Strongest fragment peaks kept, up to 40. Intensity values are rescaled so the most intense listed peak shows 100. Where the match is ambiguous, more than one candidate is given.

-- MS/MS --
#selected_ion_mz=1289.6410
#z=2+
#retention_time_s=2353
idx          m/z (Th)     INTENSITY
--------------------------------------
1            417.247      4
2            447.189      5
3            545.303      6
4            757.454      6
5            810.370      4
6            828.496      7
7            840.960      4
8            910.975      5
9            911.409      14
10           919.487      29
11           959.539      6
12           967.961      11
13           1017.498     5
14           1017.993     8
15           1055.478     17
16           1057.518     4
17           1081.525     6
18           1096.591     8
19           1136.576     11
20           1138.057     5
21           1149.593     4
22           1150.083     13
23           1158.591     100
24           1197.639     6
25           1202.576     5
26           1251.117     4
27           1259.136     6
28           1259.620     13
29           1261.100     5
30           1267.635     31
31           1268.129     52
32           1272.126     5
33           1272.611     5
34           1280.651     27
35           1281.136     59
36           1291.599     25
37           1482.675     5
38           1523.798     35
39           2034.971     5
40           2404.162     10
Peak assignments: {"y3": 417.25, "y4": 545.30, "y6": 757.45, "y7": 828.50, "y8": 959.54, "y9": 1096.59, "y10": 1197.64, "y13": 1523.80, "y16^2+": 919.49, "y20^2+": 1158.59, "b9": 1055.48, "b13": 1482.68, "b14^2+": 810.37, "b16^2+": 911.41, "b17^2+": 967.96, "b18^2+": 1017.50, "b19^2+": 1081.53, "b20^2+": 1138.06, "b21": 2404.16, "b21^2+": 1202.58, "y16-NH3^2+": 910.98, "y20-H2O^2+": 1149.59, "y20-NH3^2+": 1150.08, "b4-H2O": 447.19, "p-H2O^2+": 1280.65, "p-NH3^2+": 1281.14, "b18^2+ M+1": 1017.99}
Peptide matches:
* FDTTFESARPTQTHMALVQLER	very high
Modified residues: none; Theoretical neutral mass: 2577.2646 Da; Intensity explained: 70%; Source protein: NAD-dependent protein deacylase sirtuin-6 (SIRT6, Q8N6T7); Location: 82-103; Residues the ladder does not order: F1-D2, T3-E6, S7-R9, P10-Q12

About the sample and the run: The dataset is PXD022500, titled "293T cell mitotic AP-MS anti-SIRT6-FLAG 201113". The sample is from Homo sapiens. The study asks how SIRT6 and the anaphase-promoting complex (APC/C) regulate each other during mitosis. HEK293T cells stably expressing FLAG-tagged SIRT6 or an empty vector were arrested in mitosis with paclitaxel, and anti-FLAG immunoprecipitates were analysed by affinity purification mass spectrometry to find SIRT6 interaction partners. Experimental condition: strain: HEK293T; material: cells; treatment: paclitaxel (mitotic arrest); time: mitosis; medium: DMEM with 10% fetal bovine serum; extract: anti-FLAG immunoprecipitation, in-gel digest. Proteins were subjected to digestion with trypsin. The mass spectrometer used was Q Exactive HF, with HCD as the fragmentation method.